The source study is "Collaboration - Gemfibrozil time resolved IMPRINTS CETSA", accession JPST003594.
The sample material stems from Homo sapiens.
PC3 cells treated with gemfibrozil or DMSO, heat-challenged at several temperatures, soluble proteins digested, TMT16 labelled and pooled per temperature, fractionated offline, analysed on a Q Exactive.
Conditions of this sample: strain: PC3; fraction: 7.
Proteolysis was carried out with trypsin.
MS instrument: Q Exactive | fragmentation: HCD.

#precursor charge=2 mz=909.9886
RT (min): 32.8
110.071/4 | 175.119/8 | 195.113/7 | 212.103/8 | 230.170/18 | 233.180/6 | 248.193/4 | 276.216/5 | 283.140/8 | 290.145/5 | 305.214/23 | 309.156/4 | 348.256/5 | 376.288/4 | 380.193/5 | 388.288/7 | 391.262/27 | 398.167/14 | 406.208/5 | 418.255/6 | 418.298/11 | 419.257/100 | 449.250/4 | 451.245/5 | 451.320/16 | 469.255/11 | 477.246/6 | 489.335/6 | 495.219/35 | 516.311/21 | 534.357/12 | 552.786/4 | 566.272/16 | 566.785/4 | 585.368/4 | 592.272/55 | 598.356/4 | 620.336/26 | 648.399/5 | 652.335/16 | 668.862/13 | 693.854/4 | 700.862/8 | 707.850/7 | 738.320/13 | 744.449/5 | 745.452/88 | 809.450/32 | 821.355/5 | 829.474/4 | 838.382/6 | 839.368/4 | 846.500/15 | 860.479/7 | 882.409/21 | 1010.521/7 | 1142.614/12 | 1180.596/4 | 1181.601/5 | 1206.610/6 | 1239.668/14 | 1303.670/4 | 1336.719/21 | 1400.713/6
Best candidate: [TMTpro]-NPPPNADPNM[Oxidation]K[TMTpro]
Match probability: 0.99
Chemical formula: C66[13C]14H129N17[15N]4O24S; Calculated mass: 1817.9591 Da; Error: +1.9 ppm; Bond coverage: 6 of 10; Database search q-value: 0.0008; Protein's organism: Homo sapiens; Neutral mass: 1817.963 Da
Peak assignments:
283.140: internal PNA
305.214: tag ion
309.156: internal PPN
380.193: internal PPNA
391.262: a1
398.167: internal PNAD
406.208: internal PPPN
419.257: b1
451.320: y1
477.246: internal PPPNA
495.219: internal PPNAD
516.311: b2
534.357: y2-CH4SO
585.368: a3
592.272: internal PPPNAD
598.356: y2
620.336: y9-CH4SO++
648.399: y3-CH4SO
652.335: y9++
668.862: y10-CH4SO++
700.862: y10++
745.452: y4-CH4SO
809.450: y4
860.479: y5-CH4SO
1010.521: b7
1142.614: y8-CH4SO
1206.610: y8
1239.668: y9-CH4SO
1303.670: y9
1336.719: y10-CH4SO
1400.713: y10